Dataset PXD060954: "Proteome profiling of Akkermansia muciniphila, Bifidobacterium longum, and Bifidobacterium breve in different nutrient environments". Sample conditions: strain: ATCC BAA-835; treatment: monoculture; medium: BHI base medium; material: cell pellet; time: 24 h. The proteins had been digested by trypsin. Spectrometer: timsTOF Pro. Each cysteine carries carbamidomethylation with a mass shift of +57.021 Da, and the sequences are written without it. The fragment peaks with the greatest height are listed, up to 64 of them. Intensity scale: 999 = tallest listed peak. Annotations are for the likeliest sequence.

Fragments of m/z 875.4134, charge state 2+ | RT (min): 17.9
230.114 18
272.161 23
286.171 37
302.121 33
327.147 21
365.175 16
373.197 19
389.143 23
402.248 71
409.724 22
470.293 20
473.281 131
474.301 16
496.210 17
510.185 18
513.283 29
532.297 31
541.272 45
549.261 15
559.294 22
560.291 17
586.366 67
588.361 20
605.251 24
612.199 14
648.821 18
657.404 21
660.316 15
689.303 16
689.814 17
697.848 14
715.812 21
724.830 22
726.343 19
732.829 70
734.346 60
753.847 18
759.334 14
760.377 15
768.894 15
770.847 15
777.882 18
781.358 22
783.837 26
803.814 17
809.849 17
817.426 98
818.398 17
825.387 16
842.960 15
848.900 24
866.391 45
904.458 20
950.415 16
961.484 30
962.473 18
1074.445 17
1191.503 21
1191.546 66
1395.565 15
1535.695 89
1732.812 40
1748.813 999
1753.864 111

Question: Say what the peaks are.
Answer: 473.281 (y4); 817.426 (y7); 1535.695 (y14); 402.248 (y3); 732.829 (y13++); 586.366 (y5); 1191.546 (y11); 541.272 (b5-H2O); 286.171 (b3); 961.484 (y9); 389.143 (int. SWD); 272.161 (int. LAS); 559.294 (b5); 657.404 (y6); 904.458 (y8); 689.303 (y12++); 759.334 (y14-H2O++)

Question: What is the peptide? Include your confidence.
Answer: {"TLASWDDGSCALAQVR": "99%"}

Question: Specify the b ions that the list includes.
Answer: b3 and b5.